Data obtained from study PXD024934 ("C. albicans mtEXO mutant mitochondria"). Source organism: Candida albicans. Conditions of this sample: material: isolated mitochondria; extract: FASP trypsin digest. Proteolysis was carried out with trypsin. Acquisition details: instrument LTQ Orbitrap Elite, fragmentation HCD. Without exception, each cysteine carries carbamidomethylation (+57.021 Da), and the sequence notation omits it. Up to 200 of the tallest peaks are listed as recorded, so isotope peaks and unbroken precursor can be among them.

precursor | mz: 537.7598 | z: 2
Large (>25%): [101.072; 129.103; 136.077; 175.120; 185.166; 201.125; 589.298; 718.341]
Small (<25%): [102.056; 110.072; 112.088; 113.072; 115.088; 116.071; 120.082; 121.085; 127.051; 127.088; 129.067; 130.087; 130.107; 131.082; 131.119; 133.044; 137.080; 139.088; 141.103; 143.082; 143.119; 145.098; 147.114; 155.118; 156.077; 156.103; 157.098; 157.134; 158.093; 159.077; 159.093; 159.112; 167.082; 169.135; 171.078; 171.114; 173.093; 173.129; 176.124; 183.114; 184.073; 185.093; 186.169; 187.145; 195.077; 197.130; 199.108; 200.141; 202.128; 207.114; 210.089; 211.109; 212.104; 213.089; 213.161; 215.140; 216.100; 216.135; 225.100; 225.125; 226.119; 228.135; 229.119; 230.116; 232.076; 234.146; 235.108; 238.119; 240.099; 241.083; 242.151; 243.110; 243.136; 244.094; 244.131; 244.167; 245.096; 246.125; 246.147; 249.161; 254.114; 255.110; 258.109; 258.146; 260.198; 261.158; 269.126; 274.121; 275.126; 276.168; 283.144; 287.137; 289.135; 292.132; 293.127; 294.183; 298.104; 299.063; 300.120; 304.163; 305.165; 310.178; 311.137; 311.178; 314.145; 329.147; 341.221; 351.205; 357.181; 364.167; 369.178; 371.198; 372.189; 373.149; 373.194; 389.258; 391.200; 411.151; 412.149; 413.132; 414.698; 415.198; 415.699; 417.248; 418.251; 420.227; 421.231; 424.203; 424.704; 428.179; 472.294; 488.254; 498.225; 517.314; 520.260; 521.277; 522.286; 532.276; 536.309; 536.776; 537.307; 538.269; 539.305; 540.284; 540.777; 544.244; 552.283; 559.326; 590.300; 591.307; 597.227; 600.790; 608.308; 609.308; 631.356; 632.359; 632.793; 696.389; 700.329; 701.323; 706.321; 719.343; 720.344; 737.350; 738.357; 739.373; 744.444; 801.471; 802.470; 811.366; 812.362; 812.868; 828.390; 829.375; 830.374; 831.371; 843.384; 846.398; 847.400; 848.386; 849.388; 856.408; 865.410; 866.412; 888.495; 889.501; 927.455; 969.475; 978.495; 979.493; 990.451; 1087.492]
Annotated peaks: {"175.120": "y1", "304.163": "y2", "417.248": "y3", "532.276": "y4", "589.298": "y5", "718.341": "y6", "846.398": "y7", "229.119": "b2", "357.181": "b3", "158.093": "y1-NH3", "287.137": "y2-NH3", "700.329": "y6-H2O", "828.390": "y7-H2O", "829.375": "y7-NH3", "414.698": "y7-H2O++", "211.109": "b2-H2O", "201.125": "a2", "371.198": "int. LQE", "101.072": "immonium Q", "102.056": "immonium E", "112.088": "immonium R-NH3", "176.124": "y1 isotope", "202.128": "a2 isotope", "305.165": "y2 isotope", "415.198": "y7-H2O++ isotope", "415.699": "y7-H2O++ 2nd isotope", "418.251": "y3 isotope", "590.300": "y5 isotope", "591.307": "y5 2nd isotope", "719.343": "y6 isotope", "720.344": "y6 2nd isotope", "830.374": "y7-NH3 isotope", "831.371": "y7-NH3 2nd isotope", "847.400": "y7 isotope"}
Proposed peptide: DLQEGDIER
Estimated confidence: 99%
Could also be: none found
Modifications: none; Formula: C43H71N13O19; Matched intensity: 36%; Neutral mass: 1073.505 Da; Residues the ladder does not order: D1-L2